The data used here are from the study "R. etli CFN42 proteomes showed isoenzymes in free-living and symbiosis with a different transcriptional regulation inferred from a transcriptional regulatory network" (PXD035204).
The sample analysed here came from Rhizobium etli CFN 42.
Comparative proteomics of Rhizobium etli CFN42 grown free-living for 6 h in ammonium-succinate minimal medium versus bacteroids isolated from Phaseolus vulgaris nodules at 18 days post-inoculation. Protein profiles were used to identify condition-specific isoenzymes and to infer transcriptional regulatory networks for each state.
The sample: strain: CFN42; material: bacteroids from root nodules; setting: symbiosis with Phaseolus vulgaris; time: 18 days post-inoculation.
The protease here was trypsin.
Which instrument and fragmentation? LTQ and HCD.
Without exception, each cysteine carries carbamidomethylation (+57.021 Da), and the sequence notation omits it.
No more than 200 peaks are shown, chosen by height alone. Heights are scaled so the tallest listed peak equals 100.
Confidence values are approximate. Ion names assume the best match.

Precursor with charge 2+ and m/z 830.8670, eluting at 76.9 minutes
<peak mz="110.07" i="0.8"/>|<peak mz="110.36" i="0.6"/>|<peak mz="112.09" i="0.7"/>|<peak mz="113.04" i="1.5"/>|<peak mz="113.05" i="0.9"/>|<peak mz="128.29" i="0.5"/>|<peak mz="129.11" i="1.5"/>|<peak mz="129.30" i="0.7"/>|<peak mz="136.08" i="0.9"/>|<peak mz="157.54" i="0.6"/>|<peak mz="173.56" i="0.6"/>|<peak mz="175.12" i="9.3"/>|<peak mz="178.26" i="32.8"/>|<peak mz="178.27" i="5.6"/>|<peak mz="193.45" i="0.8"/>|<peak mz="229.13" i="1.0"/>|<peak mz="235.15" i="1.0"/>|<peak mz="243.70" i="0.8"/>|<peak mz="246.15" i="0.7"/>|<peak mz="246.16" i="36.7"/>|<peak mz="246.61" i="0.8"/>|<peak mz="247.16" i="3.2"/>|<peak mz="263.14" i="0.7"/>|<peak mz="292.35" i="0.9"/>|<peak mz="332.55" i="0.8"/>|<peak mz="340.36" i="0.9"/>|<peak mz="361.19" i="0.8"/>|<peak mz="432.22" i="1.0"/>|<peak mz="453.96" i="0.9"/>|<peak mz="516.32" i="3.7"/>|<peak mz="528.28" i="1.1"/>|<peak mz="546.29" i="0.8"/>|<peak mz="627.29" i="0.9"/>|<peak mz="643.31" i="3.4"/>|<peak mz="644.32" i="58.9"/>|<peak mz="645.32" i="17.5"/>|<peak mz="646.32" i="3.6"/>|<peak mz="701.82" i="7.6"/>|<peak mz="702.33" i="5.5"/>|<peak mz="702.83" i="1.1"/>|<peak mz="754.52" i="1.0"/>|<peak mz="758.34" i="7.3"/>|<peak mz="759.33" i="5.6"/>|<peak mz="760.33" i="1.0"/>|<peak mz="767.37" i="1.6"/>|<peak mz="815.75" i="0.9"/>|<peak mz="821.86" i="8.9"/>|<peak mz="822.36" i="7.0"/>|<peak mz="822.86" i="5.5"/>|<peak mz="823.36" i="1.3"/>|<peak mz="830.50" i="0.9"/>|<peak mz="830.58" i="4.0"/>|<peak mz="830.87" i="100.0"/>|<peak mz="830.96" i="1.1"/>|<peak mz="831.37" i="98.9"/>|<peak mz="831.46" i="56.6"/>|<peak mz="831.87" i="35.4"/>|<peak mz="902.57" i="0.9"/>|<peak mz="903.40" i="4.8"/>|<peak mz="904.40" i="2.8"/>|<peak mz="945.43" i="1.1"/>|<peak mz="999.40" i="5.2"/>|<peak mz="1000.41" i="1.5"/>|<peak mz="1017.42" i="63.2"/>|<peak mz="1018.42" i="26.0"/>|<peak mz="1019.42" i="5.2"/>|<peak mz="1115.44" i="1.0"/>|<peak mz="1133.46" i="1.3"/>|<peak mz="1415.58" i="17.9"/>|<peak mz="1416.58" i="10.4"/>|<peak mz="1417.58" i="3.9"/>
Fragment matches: 175.12 is y1 +R, 246.16 is y2 +A, 361.19 is y3 +D, 644.32 is y5 +PW, 903.40 is y8 +SGD, 1133.46 is y10 +DD, 701.82 is y12^2 +LR, 528.28 is b4, 643.31 is b5 +D, 758.34 is b6 +D, 1017.42 is b9 +SGD, 1415.58 is b12 +PWD, 229.13 is y2-NH3, 627.29 is y5-NH3, 1115.44 is y10-H2O, 999.40 is b9-H2O, 821.86 is precursor-H2O^2, 830.87 is precursor^2, 112.09 is immonium R-NH3, 247.16 is y2+i, 645.32 is y5+i, 646.32 is y5+2i, 702.33 is y12^2+i, 702.83 is y12^2+2i, 822.36 is precursor-H2O^2+i, 822.86 is precursor-H2O^2+2i, 823.36 is precursor-H2O^2+3i, 831.37 is precursor^2+i, 831.87 is precursor^2+2i, 904.40 is y8+i, 1000.41 is b9-H2O+i, 1018.42 is b9+i, 1019.42 is b9+2i, 1416.58 is b12+i, 1417.58 is b12+2i
Top hit: EELRDDSGDPWDAR
Confidence in the match: near certain
Lower-ranked matches: none found
Molecular formula: C68H101N21O28
Precursor error: +4.2 ppm
Share of listed intensity explained: 80%
Bonds covered: 8 of 13
Protein: Cytochrome O ubiquinol oxidase, subunit I protein (cyoB, Q2K024)
Protein's organism: Rhizobium etli
Neutral mass: 1659.719 Da